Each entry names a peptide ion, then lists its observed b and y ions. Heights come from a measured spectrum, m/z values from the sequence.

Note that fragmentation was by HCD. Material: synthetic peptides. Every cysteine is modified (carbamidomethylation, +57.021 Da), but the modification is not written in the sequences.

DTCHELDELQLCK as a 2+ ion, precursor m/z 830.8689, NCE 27
- 147.113 / 24 [y1]
- 217.082 / 4 [b2]
- 307.143 / 100 [y2]
- 377.113 / 7 [b3]
- 420.228 / 58 [y3]
- 500.687 / 4 [b8²⁺]
- 514.171 / 34 [b4]
- 548.286 / 26 [y4]
- 557.229 / 8 [b9²⁺]
- 621.259 / 17 [b10²⁺]
- 642.816 / 70 [y10²⁺]
- 643.214 / 64 [b5]
- 661.370 / 23 [y5]
- 677.801 / 7 [b11²⁺]
- 722.832 / 59 [y11²⁺]
- 756.298 / 35 [b6]
- 773.355 / 68 [y12²⁺]
- 790.413 / 45 [y6]
- 871.325 / 49 [b7]
- 905.440 / 39 [y7]
- 1000.368 / 50 [b8]
- 1018.524 / 60 [y8]
- 1113.452 / 43 [b9]
- 1147.566 / 64 [y9]
- 1241.510 / 54 [b10]
- 1284.625 / 36 [y10]
- 1354.594 / 42 [b11]
- 1514.625 / 8 [b12]

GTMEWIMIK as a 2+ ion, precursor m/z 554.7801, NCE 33
- 147.113 / 54 [y1]
- 159.076 / 31 [b2]
- 260.197 / 44 [y2]
- 290.117 / 5 [b3]
- 391.237 / 77 [y3]
- 419.159 / 6 [b4]
- 475.746 / 4 [y7²⁺]
- 504.321 / 41 [y4]
- 605.239 / 4 [b5]
- 690.401 / 100 [y5]
- 718.323 / 3 [b6]
- 819.443 / 95 [y6]
- 950.484 / 55 [y7]

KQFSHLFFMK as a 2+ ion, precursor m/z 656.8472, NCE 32
- 147.113 / 100 [y1]
- 257.161 / 17 [b2]
- 278.153 / 71 [y2]
- 314.664 / 8 [b5²⁺]
- 371.206 / 18 [b6²⁺]
- 404.229 / 6 [b3]
- 425.222 / 41 [y3]
- 444.740 / 32 [b7²⁺]
- 518.274 / 45 [b8²⁺]
- 572.290 / 46 [y4]
- 583.794 / 36 [b9²⁺]
- 592.800 / 16 [y9²⁺]
- 628.320 / 37 [b5]
- 685.374 / 34 [y5]
- 741.404 / 19 [b6]
- 822.433 / 18 [y6]
- 888.473 / 32 [b7]
- 909.465 / 39 [y7]
- 1035.541 / 24 [b8]
- 1056.534 / 96 [y8]
- 1166.582 / 27 [b9]
- 1184.592 / 29 [y9]

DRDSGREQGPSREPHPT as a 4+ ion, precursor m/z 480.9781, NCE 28
- 217.118 / 32 [y2]
- 272.135 / 1 [b2]
- 387.162 / 4 [b3]
- 408.683 / 1 [b7²⁺]
- 447.880 / 1 [b12³⁺]
- 451.230 / 3 [y4]
- 472.713 / 1 [b8²⁺]
- 490.894 / 10 [b13³⁺]
- 501.223 / 1 [b9²⁺]
- 512.250 / 6 [y14³⁺]
- 523.245 / 2 [b14³⁺]
- 550.592 / 1 [y15³⁺]
- 568.931 / 100 [b15³⁺]

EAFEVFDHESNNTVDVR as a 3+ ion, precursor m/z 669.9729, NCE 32
- 175.119 / 11 [y1]
- 201.087 / 22 [b2]
- 274.187 / 100 [y2]
- 348.155 / 5 [b3]
- 389.214 / 15 [y3]
- 477.198 / 3 [b4]
- 488.283 / 13 [y4]
- 585.779 / 23 [y10²⁺]
- 589.330 / 13 [y5]
- 643.292 / 14 [y11²⁺]
- 703.373 / 10 [y6]
- 716.826 / 34 [y12²⁺]
- 766.360 / 37 [y13²⁺]
- 817.416 / 8 [y7]
- 830.882 / 21 [y14²⁺]
- 904.416 / 44 [y15²⁺]
- 904.448 / 44 [y8]
- 939.935 / 5 [y16²⁺]
- 1033.491 / 18 [y9]
- 1170.550 / 6 [y10]
- 1285.577 / 4 [y11]
- 1432.645 / 2 [y12]

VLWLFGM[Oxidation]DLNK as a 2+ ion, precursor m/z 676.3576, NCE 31
- 147.113 / 7 [y1]
- 213.160 / 26 [b2]
- 261.156 / 12 [y2]
- 374.240 / 7 [y3]
- 399.239 / 39 [b3]
- 420.700 / 1 [y7²⁺]
- 489.267 / 6 [y4]
- 512.323 / 8 [b4]
- 570.281 / 7 [y9²⁺]
- 636.302 / 4 [y5]
- 659.392 / 2 [b5]
- 693.324 / 47 [y6]
- 840.392 / 100 [y7]
- 953.476 / 52 [y8]
- 978.475 / 1 [b8]
- 1139.555 / 33 [y9]
- 1252.639 / 2 [y10]

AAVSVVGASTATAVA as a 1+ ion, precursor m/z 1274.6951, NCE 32
- 143.081 / 8 [b2]
- 242.150 / 40 [b3]
- 329.182 / 64 [b4]
- 428.250 / 100 [b5]
- 527.319 / 41 [b6]
- 584.340 / 33 [b7]
- 655.377 / 51 [b8]
- 742.409 / 10 [b9]

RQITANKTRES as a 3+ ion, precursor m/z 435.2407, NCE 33
- 106.050 / 18 [y1]
- 250.153 / 27 [b4²⁺]
- 285.167 / 32 [b2]
- 310.672 / 9 [y5²⁺]
- 391.194 / 15 [y3]
- 398.251 / 45 [b3]
- 492.241 / 100 [y4]
- 499.299 / 41 [b4]
- 570.336 / 54 [b5]
- 620.336 / 43 [y5]
- 684.379 / 34 [b6]
- 734.379 / 46 [y6]
- 805.416 / 25 [y7]

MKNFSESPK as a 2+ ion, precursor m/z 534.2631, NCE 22
- 147.113 / 2 [y1]
- 244.166 / 8 [y2]
- 260.143 / 34 [b2]
- 331.198 / 11 [y3]
- 374.186 / 8 [b3]
- 460.240 / 3 [y4]
- 468.743 / 25 [y8²⁺]
- 521.254 / 5 [b4]
- 547.272 / 10 [y5]
- 608.286 / 3 [b5]
- 694.341 / 16 [y6]
- 737.329 / 8 [b6]
- 808.384 / 100 [y7]
- 824.361 / 7 [b7]
- 936.479 / 10 [y8]